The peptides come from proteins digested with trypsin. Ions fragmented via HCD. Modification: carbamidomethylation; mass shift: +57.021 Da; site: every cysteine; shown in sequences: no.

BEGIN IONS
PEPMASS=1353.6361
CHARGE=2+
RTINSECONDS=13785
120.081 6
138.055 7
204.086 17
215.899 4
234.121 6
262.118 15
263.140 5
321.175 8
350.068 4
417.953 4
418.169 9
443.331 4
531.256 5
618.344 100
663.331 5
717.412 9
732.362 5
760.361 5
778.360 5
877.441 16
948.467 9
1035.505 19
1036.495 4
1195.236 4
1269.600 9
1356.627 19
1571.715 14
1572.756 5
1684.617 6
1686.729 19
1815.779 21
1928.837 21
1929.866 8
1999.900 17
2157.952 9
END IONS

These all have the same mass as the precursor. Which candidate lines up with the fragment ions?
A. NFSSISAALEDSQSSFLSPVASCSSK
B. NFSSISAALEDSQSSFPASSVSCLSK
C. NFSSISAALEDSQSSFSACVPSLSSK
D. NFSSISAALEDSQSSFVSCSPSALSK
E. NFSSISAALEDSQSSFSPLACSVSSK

The answer is NFSSISAALEDSQSSFSACVPSLSSK, option C. Series b and y, matched ions: 9 for A, 8 for B, 13 for C, 8 for D and 10 for E.

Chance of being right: 99%
Labelled peaks: immonium F (120.081), a2 (234.121), b2 (262.118), y3 (321.175), b4-H2O (418.169), b5-H2O (531.256), y6 (618.344), y7 (717.412), b8-H2O (760.361), b8 (778.360), y8 (877.441), y9 (948.467), y10 (1035.505), y12 (1269.600), y13 (1356.627), y15 (1571.715), y16 (1686.729), y17 (1815.779), y18 (1928.837), y19 (1999.900), y21 (2157.952)